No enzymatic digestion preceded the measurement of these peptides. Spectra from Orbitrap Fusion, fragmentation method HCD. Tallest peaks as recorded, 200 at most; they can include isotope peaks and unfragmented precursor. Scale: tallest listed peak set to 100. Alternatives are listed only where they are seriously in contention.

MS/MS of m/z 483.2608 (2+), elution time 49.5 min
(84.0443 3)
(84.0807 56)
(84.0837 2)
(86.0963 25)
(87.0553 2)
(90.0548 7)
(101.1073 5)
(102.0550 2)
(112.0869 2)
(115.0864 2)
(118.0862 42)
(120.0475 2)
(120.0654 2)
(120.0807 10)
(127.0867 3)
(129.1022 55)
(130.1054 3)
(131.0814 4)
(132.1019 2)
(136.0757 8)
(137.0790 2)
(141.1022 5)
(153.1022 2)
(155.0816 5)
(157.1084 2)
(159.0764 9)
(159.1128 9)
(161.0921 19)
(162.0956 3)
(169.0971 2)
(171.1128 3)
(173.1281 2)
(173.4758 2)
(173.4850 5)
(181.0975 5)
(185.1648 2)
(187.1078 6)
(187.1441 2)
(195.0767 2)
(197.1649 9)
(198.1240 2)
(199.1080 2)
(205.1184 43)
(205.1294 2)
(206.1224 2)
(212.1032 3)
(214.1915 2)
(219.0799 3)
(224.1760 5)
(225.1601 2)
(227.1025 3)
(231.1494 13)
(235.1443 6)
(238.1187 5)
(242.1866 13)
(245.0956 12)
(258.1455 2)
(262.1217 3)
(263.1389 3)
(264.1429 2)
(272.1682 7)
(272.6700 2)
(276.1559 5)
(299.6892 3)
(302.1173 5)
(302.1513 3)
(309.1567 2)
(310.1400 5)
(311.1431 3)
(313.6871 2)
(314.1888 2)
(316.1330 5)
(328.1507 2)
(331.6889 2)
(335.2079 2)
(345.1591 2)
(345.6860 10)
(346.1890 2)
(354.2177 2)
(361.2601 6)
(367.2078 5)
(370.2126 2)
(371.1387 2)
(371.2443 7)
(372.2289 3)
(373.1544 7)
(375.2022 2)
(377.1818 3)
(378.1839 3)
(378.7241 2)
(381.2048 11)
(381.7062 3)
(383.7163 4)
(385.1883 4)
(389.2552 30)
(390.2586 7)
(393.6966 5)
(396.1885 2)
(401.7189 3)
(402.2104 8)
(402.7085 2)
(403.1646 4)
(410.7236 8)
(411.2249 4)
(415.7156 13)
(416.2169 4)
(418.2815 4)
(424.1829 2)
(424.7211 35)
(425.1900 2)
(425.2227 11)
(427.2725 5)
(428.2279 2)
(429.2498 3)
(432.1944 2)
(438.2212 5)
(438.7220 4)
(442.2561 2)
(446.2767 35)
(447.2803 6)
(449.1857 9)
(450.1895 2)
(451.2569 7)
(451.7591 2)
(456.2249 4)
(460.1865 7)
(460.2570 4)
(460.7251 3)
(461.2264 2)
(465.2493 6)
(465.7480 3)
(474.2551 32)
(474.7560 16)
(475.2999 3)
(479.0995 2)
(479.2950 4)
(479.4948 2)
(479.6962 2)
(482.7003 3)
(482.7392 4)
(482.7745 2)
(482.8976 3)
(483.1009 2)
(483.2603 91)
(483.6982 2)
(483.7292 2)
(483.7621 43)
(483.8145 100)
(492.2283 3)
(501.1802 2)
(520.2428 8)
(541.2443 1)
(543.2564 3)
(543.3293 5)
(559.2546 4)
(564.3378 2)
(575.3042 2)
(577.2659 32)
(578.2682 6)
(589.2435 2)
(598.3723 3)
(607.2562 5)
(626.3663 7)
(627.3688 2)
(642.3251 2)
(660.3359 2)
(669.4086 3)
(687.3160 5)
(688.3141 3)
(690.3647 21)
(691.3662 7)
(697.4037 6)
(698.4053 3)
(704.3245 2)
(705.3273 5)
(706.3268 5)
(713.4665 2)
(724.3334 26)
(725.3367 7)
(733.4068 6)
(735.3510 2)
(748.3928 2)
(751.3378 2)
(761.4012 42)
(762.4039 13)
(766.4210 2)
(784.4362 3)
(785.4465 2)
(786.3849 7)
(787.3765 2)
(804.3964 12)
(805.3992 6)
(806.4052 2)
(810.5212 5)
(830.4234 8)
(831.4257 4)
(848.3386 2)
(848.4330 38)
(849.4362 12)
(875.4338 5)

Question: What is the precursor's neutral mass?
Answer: The m/z less the proton mass (1.00728), all multiplied by 2, is 964.507 Da.

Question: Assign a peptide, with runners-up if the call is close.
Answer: KIFGPM(+15.99)ASV, high, 99%

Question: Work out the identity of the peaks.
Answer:
483.26 parent^2
84.08 imm. K-NH3
483.76 parent^2 13C
205.12 y2
118.09 y1
761.40 b7
848.43 b8
446.28 b4
424.72 b8^2
577.27 y6
474.26 parent-H2O^2
389.26 b3
724.33 y7
86.10 imm. L/I
690.36 b6
474.76 parent-H2O^2 13C
415.72 b8-H2O^2
242.19 b2
762.40 b7 13C
245.10 internal-PM(+15.99)
849.44 b8 13C
425.22 b8^2 13C
381.20 b7^2
120.08 imm. F
345.69 b6^2
449.19 internal-FGPM(+15.99)
159.08 internal-AS
520.24 y5
830.42 b8-H2O
373.15 internal-GPM(+15.99)A
371.24 b3-H2O
691.37 b6 13C
272.17 b5^2
390.26 b3 13C
725.34 y7 13C
626.37 b6-CH4SO
578.27 y6 13C
187.11 y2-H2O
361.26 a3
697.40 b7-CH4SO
733.41 a7
447.28 b4 13C
302.12 internal-GPM(+15.99)
155.08 internal-GP
706.33 y7-H2O
224.18 b2-H2O
543.33 b5
276.16 y3
316.13 internal-PM(+15.99)A
101.11 a1
418.28 a4
131.08 internal-AS-CO
416.22 b8-H2O^2 13C
403.16 internal-PM(+15.99)AS
831.43 b8-H2O 13C
559.25 y6-H2O
381.71 b7^2 13C
127.09 internal-GP-CO
302.15 internal-FGP
429.25 b4-NH3
784.44 b8-CH4SO
372.23 b3-NH3
219.08 internal-M(+15.99)A
698.41 b7-CH4SO 13C
258.15 y3-H2O
346.19 b6^2 13C
627.37 b6-CH4SO 13C
272.67 b5^2 13C
214.19 a2
206.12 y2 13C
225.16 b2-NH3
660.34 y7-CH4SO
450.19 internal-FGPM(+15.99) 13C
785.45 b8-CH4SO 13C

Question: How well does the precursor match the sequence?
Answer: +1.9 ppm, based on a calculated m/z of 483.2599.